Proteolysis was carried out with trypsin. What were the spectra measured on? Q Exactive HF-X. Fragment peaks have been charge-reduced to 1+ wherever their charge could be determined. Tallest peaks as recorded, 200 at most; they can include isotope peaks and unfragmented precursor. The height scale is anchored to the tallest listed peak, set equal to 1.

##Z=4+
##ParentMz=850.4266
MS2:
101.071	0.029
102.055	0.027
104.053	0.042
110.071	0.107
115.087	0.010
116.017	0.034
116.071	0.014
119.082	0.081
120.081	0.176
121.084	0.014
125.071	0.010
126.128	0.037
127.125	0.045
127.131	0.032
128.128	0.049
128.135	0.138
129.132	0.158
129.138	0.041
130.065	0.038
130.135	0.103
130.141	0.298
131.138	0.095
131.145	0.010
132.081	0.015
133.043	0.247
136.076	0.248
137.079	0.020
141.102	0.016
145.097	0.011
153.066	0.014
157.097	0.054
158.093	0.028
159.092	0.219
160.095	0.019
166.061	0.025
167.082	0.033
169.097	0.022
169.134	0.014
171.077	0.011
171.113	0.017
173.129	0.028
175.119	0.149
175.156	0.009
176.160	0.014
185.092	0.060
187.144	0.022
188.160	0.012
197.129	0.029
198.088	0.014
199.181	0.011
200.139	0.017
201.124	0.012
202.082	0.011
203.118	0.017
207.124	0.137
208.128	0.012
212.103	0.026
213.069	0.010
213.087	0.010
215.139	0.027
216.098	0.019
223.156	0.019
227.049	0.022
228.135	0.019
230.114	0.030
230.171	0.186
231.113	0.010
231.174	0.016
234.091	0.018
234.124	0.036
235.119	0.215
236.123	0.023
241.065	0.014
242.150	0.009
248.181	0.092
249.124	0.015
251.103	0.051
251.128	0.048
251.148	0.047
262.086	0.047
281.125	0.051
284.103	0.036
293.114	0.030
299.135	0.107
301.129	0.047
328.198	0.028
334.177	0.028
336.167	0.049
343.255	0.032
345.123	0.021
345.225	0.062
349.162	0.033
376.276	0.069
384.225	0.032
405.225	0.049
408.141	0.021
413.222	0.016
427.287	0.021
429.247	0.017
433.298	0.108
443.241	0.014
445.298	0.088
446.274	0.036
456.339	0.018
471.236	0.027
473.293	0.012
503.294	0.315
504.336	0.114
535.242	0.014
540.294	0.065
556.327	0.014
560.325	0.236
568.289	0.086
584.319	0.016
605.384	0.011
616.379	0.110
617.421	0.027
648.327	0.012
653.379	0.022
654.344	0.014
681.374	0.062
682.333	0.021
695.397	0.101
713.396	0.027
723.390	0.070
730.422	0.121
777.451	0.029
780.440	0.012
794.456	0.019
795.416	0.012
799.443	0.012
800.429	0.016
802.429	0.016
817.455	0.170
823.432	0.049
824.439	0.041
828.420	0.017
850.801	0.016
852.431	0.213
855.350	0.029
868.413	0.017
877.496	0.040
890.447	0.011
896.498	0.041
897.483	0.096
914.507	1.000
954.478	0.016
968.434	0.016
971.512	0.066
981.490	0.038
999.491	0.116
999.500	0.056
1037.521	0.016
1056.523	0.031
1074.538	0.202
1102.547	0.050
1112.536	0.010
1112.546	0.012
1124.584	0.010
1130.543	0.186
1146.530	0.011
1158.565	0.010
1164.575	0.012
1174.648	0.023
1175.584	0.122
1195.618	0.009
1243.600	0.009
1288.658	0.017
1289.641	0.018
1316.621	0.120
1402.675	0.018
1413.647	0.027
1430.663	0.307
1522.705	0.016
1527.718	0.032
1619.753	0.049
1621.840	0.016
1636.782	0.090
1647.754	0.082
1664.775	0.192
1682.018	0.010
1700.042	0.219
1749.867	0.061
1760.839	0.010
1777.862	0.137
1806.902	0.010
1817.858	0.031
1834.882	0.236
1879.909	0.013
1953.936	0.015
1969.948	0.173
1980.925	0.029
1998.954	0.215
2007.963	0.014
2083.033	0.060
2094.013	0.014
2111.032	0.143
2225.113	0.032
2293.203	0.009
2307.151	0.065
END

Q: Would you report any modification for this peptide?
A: Yes - a TMT 6/10/11-plex tag on K2 and carbamidomethylation on C18.

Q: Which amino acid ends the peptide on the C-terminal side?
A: Arginine, symbol R.

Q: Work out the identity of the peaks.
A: 175.119 y1, 345.225 y3, 446.274 y4, 503.294 y5, 616.379 y6, 730.422 y7, 817.455 y8, 914.507 y9, 1074.538 y10, 1175.584 y11, 1621.840 y15, 445.298 b2, 223.156 b2²⁺, 560.325 b3, 723.390 b4, 852.431 b5, 999.500 b6, 1130.543 b7, 1316.621 b8, 1430.663 b9, 1527.718 b10, 1664.775 b11, 1777.862 b12, 1834.882 b13, 2111.032 b15, 158.093 y1-NH3, 328.198 y3-NH3, 429.247 y4-NH3, 713.396 y7-NH3, 799.443 y8-H2O, 800.429 y8-NH3, 896.498 y9-H2O, 897.483 y9-NH3, 1056.523 y10-H2O, 1158.565 y11-NH3, 427.287 b2-H2O, 981.490 b6-H2O, 1112.536 b7-H2O, 1413.647 b9-NH3, 1647.754 b11-NH3, 1760.839 b12-NH3, 1817.858 b13-NH3, 1980.925 b14-NH3, 2094.013 b15-NH3, 2307.151 b17-H2O, 695.397 a4, 824.439 a5, 971.512 a6, 1102.547 a7, 1402.675 a9, 1636.782 a11, 1749.867 a12, 2083.033 a15, 157.097 int(PS-CO), 167.082 int(PS-H2O), 171.113 int(LG), 185.092 int(PS), 187.144 int(LT-CO), 197.129 int(LT-H2O), 198.088 int(GTG-H2O), 200.139 int(NL-CO), 202.082 int(SN), 207.124 int(PH-CO), 212.103 int(NP), 215.139 int(LT), 216.098 int(GTG), 228.135 int(NL), 234.091 int(TC[+57.0215]-CO), 235.119 int(PH), 262.086 int(TC[+57.0215]), 281.125 int(PSN-H2O), 293.114 int(YE), 299.135 int(PSN), 301.129 int(WN), 334.177 int(LGY), 345.123 int(C[+57.0215]PS), 349.162 int(NPH), 405.225 int(PHLG), 408.141 int(DYE), 471.236 int(HLGY), 473.293 int(K[+229.1629]D), 535.242 int(WNPH), 568.289 int(PHLGY), 681.374 int(PHLGYI), 102.055 Imm-E, 104.053 Imm-M, 110.071 Imm-H, 120.081 Imm-F, 133.043 Imm-C(cam), 136.076 Imm-Y, 159.092 Imm-W, 230.171 intact tag, 126.128 reporter, 127.125 reporter, 127.131 reporter, 128.128 reporter, 128.135 reporter, 129.132 reporter, 129.138 reporter, 130.135 reporter, 130.141 reporter, 131.138 reporter, 131.145 reporter, 121.084 Imm-F M+1, 137.079 Imm-Y M+1, 160.095 Imm-W M+1, 208.128 int(PH-CO) M+1, 231.174 intact tag M+1, 236.123 int(PH) M+1

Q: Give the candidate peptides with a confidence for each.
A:
1) SK[+229.1629]DYEFMWNPHLGYILTC[+57.0215]PSNLGTGLR (confidence 99%)

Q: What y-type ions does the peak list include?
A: y1, y3, y4, y5, y6, y7, y8, y9, y10, y11 and y15.

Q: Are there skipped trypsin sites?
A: After K2; 1 in total.